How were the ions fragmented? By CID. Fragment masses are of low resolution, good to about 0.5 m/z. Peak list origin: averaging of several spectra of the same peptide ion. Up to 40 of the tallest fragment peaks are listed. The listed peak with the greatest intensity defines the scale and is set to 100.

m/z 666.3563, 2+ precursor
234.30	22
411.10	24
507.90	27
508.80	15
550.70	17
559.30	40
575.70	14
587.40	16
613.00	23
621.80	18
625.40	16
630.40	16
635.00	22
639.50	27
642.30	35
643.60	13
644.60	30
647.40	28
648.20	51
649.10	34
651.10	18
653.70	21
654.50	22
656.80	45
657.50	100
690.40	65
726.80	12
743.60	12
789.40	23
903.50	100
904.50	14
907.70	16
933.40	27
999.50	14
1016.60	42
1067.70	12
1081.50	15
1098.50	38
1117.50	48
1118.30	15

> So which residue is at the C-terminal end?
Lysine, symbol K.

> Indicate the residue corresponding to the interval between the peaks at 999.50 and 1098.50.
The residue matching the gap of 99.00 is valine (V), residue mass 99.07.

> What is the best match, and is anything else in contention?
DVTLNVDELVSK
Confidence: 99%

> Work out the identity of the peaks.
234.30: y2
559.30: y10^2
625.40: b6-NH3
642.30: b6
657.50: prec-H2O^2
690.40: y6
789.40: y7
903.50: y8
904.50: y8 isotope
999.50: b9
1016.60: y9
1081.50: b10-NH3
1098.50: b10
1117.50: y10
1118.30: y10 isotope

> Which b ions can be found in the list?
b6, b9 and b10.

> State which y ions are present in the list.
y2, y6, y7, y8, y9 and y10.

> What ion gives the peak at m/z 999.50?
It is b9 at m/z 999.50: the first 9 residues (DVTLNVDEL), charge 1+.

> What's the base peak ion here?
Peak at m/z 903.50, assigned y8: the last 8 residues (NVDELVSK), charge 1+.